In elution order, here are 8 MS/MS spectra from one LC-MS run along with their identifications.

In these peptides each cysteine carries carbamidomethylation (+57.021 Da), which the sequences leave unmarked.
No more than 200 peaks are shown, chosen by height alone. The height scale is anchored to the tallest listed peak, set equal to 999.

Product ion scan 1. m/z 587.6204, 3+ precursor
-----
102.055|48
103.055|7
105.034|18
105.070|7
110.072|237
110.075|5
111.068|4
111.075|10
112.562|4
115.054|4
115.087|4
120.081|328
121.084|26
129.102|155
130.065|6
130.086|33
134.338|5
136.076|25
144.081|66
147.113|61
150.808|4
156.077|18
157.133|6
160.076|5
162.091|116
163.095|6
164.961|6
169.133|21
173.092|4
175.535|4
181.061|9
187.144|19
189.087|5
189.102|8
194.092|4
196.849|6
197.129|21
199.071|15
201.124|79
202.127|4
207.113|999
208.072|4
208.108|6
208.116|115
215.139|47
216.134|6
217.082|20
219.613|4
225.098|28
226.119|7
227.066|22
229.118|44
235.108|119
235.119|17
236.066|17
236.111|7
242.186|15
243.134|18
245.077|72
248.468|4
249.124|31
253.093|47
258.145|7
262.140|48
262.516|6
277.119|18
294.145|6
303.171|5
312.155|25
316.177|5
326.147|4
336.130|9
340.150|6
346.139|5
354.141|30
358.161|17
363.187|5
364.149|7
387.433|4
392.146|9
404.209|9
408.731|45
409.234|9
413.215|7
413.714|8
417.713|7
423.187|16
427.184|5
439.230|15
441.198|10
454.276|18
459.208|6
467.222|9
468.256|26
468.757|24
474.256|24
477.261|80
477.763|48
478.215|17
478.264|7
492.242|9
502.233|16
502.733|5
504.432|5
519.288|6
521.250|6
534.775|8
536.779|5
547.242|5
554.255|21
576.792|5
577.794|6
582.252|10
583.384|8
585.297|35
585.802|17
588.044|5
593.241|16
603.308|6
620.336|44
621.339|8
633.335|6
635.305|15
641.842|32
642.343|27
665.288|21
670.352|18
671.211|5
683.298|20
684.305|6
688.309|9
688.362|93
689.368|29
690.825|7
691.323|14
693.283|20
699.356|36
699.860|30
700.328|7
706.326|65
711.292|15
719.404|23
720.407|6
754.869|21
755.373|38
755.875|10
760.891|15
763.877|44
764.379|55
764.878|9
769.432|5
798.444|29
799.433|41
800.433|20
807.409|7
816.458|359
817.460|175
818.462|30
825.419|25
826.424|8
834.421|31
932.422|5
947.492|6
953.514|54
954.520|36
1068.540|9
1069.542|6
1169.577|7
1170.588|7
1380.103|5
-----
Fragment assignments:
mz,ion
102.055,Imm-E
110.072,Imm-H
111.075,Imm-H M+1
120.081,Imm-F
121.084,Imm-F M+1
129.102,y1-H2O
130.086,y1-NH3
147.113,y1
169.133,int PV-CO
173.092,y3-H2O++
187.144,int LT-CO
189.087,int TD-CO
197.129,int PV
199.071,int TD-H2O
201.124,int VT
202.127,int VT M+1
207.113,a2
208.116,a2 M+1
215.139,int LT
217.082,int TD
225.098,int DH-CO
227.066,int ED-H2O
235.108,b2
235.119,int HP
236.111,b2 M+1
245.077,int ED
249.124,int FE-CO
253.093,int DH
258.145,y2-H2O
277.119,int FE
336.130,int TDH-H2O
340.150,int EDL-H2O
346.139,b3-H2O
354.141,int TDH
358.161,int EDL
363.187,y3
364.149,b3
392.146,int FED
408.731,y7++
409.234,y7++ M+1
454.276,int PVTR
459.208,int EDLT
467.222,int LTDH
468.256,y8-H2O++
468.757,y8-H2O++ M+1
477.261,y8++
477.763,y8++ M+1
478.264,y8++ M+2
519.288,y4
534.775,y9++
585.297,y10++
585.802,y10++ M+1
603.308,y5-NH3
620.336,y5
621.339,y5 M+1
641.842,y11++
642.343,y11++ M+1
670.352,int PVTRSE
690.825,b12-H2O++
691.323,b12-NH3++
699.356,y12++
699.860,y12++ M+1
719.404,y6
720.407,y6 M+1
754.869,y13-H2O++
763.877,y13++
764.379,y13++ M+1
764.878,y13++ M+2
798.444,y7-H2O
799.433,y7-NH3
800.433,y7-NH3 M+1
816.458,y7
817.460,y7 M+1
818.462,y7 M+2
953.514,y8
954.520,y8 M+1
1068.540,y9
1069.542,y9 M+1
Matches: {"SFEDLTDHPVTRSEK": 0.99}
Precursor error: +1.0 ppm
Likely interfering peptide: LDIKLDSEDK, 2+, precursor 588.31. Ions: b2 229.118, y2 262.140, y4 478.215, b5 583.384, y5 593.241, y6 706.326, y7 834.421

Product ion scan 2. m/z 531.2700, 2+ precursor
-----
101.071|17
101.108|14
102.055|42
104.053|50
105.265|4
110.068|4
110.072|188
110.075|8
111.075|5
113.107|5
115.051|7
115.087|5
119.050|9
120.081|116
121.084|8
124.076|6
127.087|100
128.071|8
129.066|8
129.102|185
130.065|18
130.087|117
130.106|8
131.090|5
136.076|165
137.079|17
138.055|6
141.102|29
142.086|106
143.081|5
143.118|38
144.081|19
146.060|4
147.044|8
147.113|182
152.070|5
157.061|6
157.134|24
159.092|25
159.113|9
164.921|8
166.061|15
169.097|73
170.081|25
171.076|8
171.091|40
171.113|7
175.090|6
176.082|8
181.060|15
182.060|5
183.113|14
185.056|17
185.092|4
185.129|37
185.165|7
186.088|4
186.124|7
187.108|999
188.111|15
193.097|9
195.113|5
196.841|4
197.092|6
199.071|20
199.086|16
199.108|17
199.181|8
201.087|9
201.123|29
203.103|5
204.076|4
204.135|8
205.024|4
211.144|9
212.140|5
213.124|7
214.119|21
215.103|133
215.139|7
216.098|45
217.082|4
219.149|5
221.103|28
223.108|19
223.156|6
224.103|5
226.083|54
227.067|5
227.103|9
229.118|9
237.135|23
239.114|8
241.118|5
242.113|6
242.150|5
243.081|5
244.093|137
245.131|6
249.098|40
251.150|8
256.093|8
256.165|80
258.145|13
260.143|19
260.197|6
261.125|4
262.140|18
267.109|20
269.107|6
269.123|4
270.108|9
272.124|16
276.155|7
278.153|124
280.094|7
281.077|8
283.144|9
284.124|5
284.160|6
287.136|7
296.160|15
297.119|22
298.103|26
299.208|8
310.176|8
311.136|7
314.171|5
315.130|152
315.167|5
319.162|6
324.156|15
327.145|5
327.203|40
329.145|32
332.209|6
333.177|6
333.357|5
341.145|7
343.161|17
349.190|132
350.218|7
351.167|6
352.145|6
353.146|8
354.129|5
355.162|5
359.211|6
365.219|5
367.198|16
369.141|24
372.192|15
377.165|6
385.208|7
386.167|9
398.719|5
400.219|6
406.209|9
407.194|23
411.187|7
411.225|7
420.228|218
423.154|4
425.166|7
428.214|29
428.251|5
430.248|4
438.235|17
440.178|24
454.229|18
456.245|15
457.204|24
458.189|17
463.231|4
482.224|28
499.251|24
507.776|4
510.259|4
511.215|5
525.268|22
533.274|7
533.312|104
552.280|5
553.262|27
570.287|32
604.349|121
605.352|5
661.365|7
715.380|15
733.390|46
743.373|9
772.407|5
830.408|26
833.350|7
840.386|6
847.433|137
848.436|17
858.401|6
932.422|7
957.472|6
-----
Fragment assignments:
mz,ion
101.108,Imm-K
102.055,Imm-E
104.053,Imm-M
115.087,int AA-CO
129.102,y1-H2O
130.087,y1-NH3
130.106,y1-H2O M+1
131.090,y1-NH3 M+1
143.081,int AA
147.113,y1
157.134,int AI-CO
185.129,int AI
186.124,int VN-CO
187.108,a2
188.111,a2 M+1
197.092,b2-H2O
201.087,int EA
214.119,int VN
215.103,b2
216.098,int NE-CO
226.083,int NE-H2O
244.093,int NE
256.165,int AIA
260.143,y2-H2O
261.125,y2-NH3
278.153,y2
296.160,int EAI-H2O
297.119,int NEA-H2O
311.136,b3-H2O
314.171,int EAI
315.130,int NEA
327.203,int AIAA
329.145,b3
343.161,int VNE
349.190,y3
367.198,y7++
385.208,int EAIA
420.228,y4
428.214,int NEAI
440.178,b4-H2O
458.189,b4
511.215,b5-H2O
533.312,y5
604.349,y6
605.352,y6 M+1
715.380,y7-H2O
733.390,y7
830.408,y8-NH3
847.433,y8
848.436,y8 M+1
Matches: {"DVNEAIAAMK": 0.99}
Precursor error: +3.0 ppm

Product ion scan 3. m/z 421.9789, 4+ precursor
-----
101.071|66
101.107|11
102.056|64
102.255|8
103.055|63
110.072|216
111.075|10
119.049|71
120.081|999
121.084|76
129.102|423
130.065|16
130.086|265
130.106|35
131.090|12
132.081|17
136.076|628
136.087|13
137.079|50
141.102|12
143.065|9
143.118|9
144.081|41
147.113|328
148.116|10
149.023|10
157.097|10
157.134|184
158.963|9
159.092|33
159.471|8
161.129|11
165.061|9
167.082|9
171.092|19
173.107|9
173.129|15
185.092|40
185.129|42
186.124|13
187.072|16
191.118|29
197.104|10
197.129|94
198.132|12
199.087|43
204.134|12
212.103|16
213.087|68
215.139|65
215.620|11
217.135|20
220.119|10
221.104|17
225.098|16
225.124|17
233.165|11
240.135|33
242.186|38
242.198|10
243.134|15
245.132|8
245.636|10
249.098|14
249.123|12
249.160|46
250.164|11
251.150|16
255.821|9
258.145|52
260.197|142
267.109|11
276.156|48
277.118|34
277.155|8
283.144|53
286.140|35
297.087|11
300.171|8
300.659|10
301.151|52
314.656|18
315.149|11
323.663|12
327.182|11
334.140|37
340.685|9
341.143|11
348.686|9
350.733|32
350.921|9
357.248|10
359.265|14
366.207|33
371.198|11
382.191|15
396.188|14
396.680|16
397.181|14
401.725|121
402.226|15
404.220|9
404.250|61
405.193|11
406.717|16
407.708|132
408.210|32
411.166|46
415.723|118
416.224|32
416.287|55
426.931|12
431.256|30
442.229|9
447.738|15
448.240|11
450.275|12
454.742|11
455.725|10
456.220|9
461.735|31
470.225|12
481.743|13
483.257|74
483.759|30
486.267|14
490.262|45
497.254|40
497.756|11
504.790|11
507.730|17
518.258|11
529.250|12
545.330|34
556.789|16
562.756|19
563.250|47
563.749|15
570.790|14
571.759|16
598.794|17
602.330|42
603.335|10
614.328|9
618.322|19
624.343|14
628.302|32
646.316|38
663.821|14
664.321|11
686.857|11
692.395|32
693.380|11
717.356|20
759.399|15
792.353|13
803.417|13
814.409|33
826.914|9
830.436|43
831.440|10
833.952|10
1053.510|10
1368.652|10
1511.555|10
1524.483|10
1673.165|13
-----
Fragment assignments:
mz,ion
101.071,Imm-Q
101.107,Imm-K
102.056,Imm-E
110.072,Imm-H
111.075,Imm-H M+1
120.081,Imm-F
121.084,Imm-F M+1
129.102,y1-H2O
130.086,y1-NH3
130.106,y1-H2O M+1
131.090,y1-NH3 M+1
136.076,Imm-Y
137.079,Imm-Y M+1
147.113,y1
148.116,y1 M+1
157.097,int GV
157.134,a2
185.129,b2
187.072,int EG
197.104,int SH-CO
225.098,int SH
242.186,y2-H2O
249.123,int FE-CO
260.197,y2
277.118,int FE
286.140,int EGV
334.140,int FEG
359.265,y3
404.220,y13++++
406.717,b7-H2O++
415.723,b7++
416.224,b7++ M+1
416.287,y4
497.254,b8++
497.756,b8++ M+1
518.258,int HRSH
545.330,y5
570.790,b9++
663.821,b11++
664.321,b11++ M+1
686.857,y11++
692.395,y6
693.380,b6
830.436,b7
831.440,b7 M+1
Matches: {"ALQHRSHYFEGVLK": 0.99}
Precursor error: +1.2 ppm

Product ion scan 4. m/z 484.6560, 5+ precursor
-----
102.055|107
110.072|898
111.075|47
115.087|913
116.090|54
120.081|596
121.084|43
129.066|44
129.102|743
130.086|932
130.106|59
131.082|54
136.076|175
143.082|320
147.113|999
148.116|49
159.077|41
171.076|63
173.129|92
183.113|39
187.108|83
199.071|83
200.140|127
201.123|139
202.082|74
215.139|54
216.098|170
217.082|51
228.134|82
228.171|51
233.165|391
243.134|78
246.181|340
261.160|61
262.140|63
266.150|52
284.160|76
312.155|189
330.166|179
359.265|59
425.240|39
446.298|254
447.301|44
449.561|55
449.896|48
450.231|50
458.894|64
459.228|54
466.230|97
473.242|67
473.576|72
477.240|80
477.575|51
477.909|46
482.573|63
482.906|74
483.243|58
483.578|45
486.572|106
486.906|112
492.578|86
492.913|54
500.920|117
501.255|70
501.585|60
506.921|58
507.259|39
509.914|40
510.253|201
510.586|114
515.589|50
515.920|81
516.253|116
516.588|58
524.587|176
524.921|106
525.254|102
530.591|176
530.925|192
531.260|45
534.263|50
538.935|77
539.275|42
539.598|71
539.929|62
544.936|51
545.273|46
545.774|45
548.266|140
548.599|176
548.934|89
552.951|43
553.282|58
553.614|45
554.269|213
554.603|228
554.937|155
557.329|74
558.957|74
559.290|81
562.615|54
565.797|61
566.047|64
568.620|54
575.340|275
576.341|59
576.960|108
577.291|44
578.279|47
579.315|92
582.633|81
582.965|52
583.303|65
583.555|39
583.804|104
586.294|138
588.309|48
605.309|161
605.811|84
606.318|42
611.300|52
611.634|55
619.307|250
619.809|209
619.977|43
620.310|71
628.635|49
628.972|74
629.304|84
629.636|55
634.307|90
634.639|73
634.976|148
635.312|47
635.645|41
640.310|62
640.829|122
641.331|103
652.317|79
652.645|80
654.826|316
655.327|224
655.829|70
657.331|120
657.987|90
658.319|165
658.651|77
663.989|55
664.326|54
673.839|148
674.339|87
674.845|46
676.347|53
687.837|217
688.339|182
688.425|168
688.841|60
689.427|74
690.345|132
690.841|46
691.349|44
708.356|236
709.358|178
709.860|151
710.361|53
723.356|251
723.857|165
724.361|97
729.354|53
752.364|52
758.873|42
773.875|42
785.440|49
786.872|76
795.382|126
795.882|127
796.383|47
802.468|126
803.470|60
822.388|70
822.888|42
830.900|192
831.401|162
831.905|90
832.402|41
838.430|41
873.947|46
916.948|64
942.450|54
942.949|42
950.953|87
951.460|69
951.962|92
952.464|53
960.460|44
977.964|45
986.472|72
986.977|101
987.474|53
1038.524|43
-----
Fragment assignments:
mz,ion
102.055,Imm-E
110.072,Imm-H
111.075,Imm-H M+1
115.087,a2
116.090,a2 M+1
120.081,Imm-F
121.084,Imm-F M+1
129.102,y1-H2O
130.086,y1-NH3
130.106,y1-H2O M+1
131.082,int AS-CO
136.076,Imm-Y
143.082,b2
147.113,y1
148.116,y1 M+1
159.077,int AS
173.129,int SL-CO
183.113,int SL-H2O
199.071,int ES-H2O
200.140,int NL-CO
201.123,int SL
202.082,int SN
215.139,y4-NH3++
216.098,int TN
217.082,int ES
228.134,int NL
228.171,y2-H2O
243.134,int IE
246.181,y2
312.155,int IES-H2O
330.166,int IES
359.265,y3
446.298,y4
447.301,y4 M+1
557.329,y5-H2O
575.340,y5
576.341,y5 M+1
654.826,b11++
655.327,b11++ M+1
655.829,b11++ M+2
688.425,y6
689.427,y6 M+1
690.345,b12++
690.841,b12++ M+1
691.349,b12++ M+2
758.873,b13++
785.440,y7-NH3
802.468,y7
803.470,y7 M+1
Matches: {"AASNLRDNYRFAHTNIESLVK": 0.99}
Precursor error: +1.3 ppm

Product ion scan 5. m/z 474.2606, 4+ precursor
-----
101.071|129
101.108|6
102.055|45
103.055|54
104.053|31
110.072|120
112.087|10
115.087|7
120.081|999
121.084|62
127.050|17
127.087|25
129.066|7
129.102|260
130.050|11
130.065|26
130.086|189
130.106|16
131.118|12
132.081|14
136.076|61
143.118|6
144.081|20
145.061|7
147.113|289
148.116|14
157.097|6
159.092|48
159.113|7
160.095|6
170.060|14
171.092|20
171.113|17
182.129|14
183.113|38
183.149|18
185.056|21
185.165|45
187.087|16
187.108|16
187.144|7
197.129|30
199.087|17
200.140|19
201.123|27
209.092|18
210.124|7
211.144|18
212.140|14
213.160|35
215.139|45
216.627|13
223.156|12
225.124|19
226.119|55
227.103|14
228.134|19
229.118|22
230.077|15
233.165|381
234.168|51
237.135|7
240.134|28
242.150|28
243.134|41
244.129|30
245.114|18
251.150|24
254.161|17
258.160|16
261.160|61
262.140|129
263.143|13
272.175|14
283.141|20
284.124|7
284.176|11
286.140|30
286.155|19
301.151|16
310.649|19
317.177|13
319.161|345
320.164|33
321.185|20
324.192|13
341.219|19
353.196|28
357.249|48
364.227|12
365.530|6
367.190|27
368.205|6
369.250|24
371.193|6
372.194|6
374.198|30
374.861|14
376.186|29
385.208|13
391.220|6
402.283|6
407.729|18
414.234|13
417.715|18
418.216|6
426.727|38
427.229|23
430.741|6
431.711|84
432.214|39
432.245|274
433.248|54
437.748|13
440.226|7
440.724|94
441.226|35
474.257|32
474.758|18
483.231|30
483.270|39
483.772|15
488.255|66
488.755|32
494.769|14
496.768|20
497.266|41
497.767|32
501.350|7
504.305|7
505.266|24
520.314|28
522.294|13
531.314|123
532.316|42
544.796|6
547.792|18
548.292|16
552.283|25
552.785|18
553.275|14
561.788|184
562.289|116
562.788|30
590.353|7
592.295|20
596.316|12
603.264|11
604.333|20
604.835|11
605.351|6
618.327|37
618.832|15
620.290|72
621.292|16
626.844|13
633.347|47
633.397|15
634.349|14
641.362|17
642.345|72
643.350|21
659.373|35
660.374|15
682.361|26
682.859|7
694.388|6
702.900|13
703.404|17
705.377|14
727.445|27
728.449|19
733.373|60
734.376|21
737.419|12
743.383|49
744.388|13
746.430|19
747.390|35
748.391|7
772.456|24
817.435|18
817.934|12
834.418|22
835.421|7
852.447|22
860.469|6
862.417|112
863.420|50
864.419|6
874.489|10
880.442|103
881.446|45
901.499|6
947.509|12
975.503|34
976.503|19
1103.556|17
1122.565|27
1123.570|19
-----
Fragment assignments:
mz,ion
101.071,Imm-Q
101.108,Imm-K
102.055,Imm-E
110.072,Imm-H
112.087,Imm-R-NH3
120.081,Imm-F
121.084,Imm-F M+1
129.102,y1-H2O
130.086,y1-NH3
143.118,int LG-CO
147.113,y1
148.116,y1 M+1
171.113,int LG
185.165,int VL-CO
200.140,int QV-CO
201.123,int ID-CO
213.160,int VL
215.139,int IE-CO
216.627,y4++
223.156,int HI-CO
225.124,int IE-H2O
228.134,int QV
229.118,int ID
230.077,int DN
233.165,a2
234.168,a2 M+1
242.150,int IQ
243.134,int IE
244.129,y2-H2O
245.114,y2-NH3
251.150,int HI
254.161,int PR
261.160,b2
262.140,y2
263.143,y2 M+1
286.140,int LGD
301.151,y3-H2O
319.161,y3
320.164,y3 M+1
321.185,y6-H2O++
341.219,int IQV
368.205,int NPR
371.193,int EIQ
374.861,b9+++
376.186,b3
385.208,int VLGD
391.220,int PRH
414.234,y4-H2O
432.245,y4
433.248,y4 M+1
440.724,b7++
441.226,b7++ M+1
474.257,p++++
483.231,int DNPR
497.266,b8++
497.767,b8++ M+1
504.305,int PRHI
505.266,int NPRH
531.314,y5
532.316,y5 M+1
553.275,b9-NH3++
561.788,b9++
562.289,b9++ M+1
562.788,b9++ M+2
618.327,b10++
618.832,b10++ M+1
633.347,int PRHIE
634.349,int PRHIE M+1
641.362,y6-H2O
642.345,y6-NH3
643.350,y6-NH3 M+1
659.373,y6
660.374,y6 M+1
682.361,b11++
682.859,b11++ M+1
694.388,y12-NH3++
702.900,y12++
703.404,y12++ M+1
743.383,b6
744.388,b6 M+1
746.430,int PRHIEI
772.456,y7
817.435,y14++
817.934,y14++ M+1
852.447,a7
880.442,b7
881.446,b7 M+1
901.499,y8
947.509,p++
1122.565,b9
1123.570,b9 M+1
Matches: {"FIDNPRHIEIQVLGDK": 0.99}
Precursor error: +1.3 ppm

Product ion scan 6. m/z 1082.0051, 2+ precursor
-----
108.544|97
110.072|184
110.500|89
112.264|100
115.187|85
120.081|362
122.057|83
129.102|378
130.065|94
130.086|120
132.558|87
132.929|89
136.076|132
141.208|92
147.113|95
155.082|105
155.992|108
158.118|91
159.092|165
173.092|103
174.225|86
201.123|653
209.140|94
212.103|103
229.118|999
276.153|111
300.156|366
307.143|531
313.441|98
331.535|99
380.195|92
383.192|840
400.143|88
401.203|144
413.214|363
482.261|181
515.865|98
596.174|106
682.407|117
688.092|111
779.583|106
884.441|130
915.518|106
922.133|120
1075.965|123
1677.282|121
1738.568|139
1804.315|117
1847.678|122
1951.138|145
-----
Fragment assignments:
mz,ion
110.072,Imm-H
120.081,Imm-F
129.102,y1-H2O
130.086,y1-NH3
147.113,y1
155.082,int AT-H2O
173.092,int AT
201.123,a2
229.118,b2
276.153,y2
300.156,b3
380.195,int EIH
383.192,b4-H2O
401.203,b4
413.214,y3
482.261,b5-H2O
884.441,y7
Matches: {"DLATVAFCDAQSTQEIHEK": 0.90}
Precursor error: +0.3 ppm

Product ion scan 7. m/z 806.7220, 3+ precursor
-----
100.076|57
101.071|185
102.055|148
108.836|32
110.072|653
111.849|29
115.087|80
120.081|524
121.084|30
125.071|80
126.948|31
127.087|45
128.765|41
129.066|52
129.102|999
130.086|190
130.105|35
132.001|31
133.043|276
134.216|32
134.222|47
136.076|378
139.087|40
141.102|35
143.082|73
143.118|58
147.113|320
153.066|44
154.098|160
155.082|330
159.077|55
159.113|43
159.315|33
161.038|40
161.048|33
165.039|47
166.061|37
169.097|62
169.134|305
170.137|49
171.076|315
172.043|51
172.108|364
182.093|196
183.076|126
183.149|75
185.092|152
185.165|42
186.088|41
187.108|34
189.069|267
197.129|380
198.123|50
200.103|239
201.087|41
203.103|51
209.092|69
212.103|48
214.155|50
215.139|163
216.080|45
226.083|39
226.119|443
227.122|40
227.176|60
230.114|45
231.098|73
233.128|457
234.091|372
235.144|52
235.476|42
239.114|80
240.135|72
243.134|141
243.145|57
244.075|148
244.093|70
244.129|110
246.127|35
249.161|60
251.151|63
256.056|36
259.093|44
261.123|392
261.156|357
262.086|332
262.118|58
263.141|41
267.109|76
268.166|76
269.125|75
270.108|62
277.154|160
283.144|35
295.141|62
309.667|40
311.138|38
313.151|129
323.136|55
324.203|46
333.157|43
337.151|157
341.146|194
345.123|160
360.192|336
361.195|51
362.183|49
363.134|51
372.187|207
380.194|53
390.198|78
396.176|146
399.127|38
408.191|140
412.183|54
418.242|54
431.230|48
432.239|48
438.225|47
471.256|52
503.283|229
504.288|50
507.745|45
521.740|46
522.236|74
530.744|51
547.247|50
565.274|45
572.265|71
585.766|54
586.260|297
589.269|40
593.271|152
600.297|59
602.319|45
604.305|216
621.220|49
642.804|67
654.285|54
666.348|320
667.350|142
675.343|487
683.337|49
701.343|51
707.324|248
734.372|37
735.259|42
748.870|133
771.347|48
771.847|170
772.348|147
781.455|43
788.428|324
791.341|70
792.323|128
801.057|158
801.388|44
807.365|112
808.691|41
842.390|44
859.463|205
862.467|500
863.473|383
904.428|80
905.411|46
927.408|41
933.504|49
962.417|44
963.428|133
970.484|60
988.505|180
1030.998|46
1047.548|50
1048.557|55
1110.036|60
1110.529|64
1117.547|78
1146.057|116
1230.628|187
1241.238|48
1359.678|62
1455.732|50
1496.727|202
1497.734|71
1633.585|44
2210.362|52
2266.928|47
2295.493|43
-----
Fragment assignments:
mz,ion
101.071,a1
102.055,Imm-E
110.072,Imm-H
129.102,y1-H2O
130.086,y1-NH3
130.105,y1-H2O M+1
147.113,y1
172.108,a2
182.093,b2-H2O
183.076,b2-NH3
200.103,b2
212.103,int ASA-H2O
230.114,int ASA
244.129,y2-H2O
269.125,b3-H2O
270.108,b3-NH3
341.146,b4-NH3
362.183,int IHE-H2O
380.194,int IHE
396.176,b8-H2O++
412.183,b5-NH3
418.242,y3
521.740,b10-NH3++
585.766,b11-H2O++
586.260,b11-NH3++
604.305,y5
642.804,b12-NH3++
654.285,b7-H2O
675.343,y6
707.324,b13-NH3++
748.870,y13++
771.347,b14-H2O++
771.847,b14-NH3++
772.348,b14-NH3++ M+1
788.428,y7
791.341,b8-H2O
792.323,b8-NH3
801.057,p-NH3+++
801.388,p-NH3+++ M+1
859.463,y8
904.428,b9-H2O
905.411,b9-NH3
988.505,y9
1030.998,y18++
1110.036,y20++
1110.529,y20++ M+1
1117.547,y10
1230.628,y11
1359.678,y12
1496.727,y13
1497.734,y13 M+1
Matches: {"QASAAENHIHELEEALAGERDK": 0.90}
Precursor error: -5.4 ppm

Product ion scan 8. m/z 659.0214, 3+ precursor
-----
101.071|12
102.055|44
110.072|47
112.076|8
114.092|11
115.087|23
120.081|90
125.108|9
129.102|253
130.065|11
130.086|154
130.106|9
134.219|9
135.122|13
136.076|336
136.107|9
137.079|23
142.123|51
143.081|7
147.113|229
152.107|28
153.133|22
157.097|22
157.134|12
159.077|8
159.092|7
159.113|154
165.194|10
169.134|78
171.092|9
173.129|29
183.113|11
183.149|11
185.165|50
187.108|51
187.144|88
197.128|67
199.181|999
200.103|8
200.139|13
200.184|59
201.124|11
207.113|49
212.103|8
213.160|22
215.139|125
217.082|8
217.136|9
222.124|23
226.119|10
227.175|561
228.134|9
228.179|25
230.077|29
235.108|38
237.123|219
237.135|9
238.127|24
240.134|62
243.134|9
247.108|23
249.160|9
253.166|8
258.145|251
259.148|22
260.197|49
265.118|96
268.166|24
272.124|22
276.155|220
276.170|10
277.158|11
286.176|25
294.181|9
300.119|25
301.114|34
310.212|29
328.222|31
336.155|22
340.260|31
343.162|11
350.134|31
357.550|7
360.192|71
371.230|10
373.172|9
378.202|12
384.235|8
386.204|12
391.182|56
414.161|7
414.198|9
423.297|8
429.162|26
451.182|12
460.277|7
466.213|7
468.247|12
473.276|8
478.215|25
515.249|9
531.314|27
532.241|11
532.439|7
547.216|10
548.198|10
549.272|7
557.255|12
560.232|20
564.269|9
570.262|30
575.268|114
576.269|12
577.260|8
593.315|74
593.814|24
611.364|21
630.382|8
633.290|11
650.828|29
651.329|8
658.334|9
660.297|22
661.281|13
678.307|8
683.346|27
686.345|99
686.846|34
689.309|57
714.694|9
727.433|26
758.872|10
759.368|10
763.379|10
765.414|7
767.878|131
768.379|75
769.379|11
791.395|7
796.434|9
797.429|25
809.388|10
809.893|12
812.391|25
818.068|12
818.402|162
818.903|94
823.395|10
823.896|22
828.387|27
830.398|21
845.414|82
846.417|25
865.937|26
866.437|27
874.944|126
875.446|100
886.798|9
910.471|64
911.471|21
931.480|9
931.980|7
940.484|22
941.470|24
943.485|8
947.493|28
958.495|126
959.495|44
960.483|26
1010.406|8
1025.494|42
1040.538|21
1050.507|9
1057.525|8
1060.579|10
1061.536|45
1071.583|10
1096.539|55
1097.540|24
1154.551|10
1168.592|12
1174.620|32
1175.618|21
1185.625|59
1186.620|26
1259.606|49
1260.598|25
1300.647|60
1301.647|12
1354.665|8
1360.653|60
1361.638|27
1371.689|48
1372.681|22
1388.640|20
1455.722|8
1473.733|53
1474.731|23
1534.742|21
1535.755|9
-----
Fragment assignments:
mz,ion
102.055,Imm-E
129.102,y1-H2O
130.086,y1-NH3
130.106,y1-H2O M+1
136.076,Imm-Y
137.079,Imm-Y M+1
147.113,y1
187.144,int LT-CO
197.128,int LT-H2O
199.181,a2
200.139,int NI-CO
200.184,a2 M+1
207.113,int YA-CO
212.103,int NP
215.139,int LT
227.175,b2
228.134,int NI
228.179,b2 M+1
230.077,int DN
235.108,int YA
237.123,int TY-CO
238.127,int TY-CO M+1
247.108,int TY-H2O
258.145,y2-H2O
259.148,y2-H2O M+1
265.118,int TY
276.155,y2
277.158,y2 M+1
300.119,int PSD
301.114,int ADN
310.212,int LLT-H2O
328.222,int LLT
336.155,y6-H2O++
340.260,b3
343.162,int DNI
350.134,int YAD
360.192,int LTY-H2O
373.172,y3-H2O
378.202,int LTY
384.235,int LRN
391.182,y3
414.161,int NPSD
414.198,int ADNI
423.297,b4-H2O
429.162,int PSDE
451.182,int TYAD
478.215,y4
557.255,y5-H2O
575.268,y5
576.269,y5 M+1
593.315,y10++
593.814,y10++ M+1
650.828,y11++
651.329,y11++ M+1
686.345,y12++
686.846,y12++ M+1
689.309,y6
758.872,y13-H2O++
759.368,y13-H2O++ M+1
767.878,y13++
768.379,y13++ M+1
809.893,y14-NH3++
818.402,y14++
818.903,y14++ M+1
828.387,y7-NH3
845.414,y7
846.417,y7 M+1
865.937,y15-H2O++
866.437,y15-H2O++ M+1
874.944,y15++
875.446,y15++ M+1
931.480,y16++
931.980,y16++ M+1
940.484,y8-H2O
941.470,y8-NH3
958.495,y8
959.495,y8 M+1
1071.583,y9
1168.592,y10-NH3
1185.625,y10
1186.620,y10 M+1
1300.647,y11
1301.647,y11 M+1
1354.665,y12-NH3
1371.689,y12
1372.681,y12 M+1
1534.742,y13
1535.755,y13 M+1
Matches: {"LLLTYADNILRNPSDEK": 0.99}
Precursor error: +0.1 ppm

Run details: The sample comes from Mus musculus. The sample: fraction: SAX fraction pH 3. Proteolytic enzyme: trypsin. Fragmentation was carried out by HCD.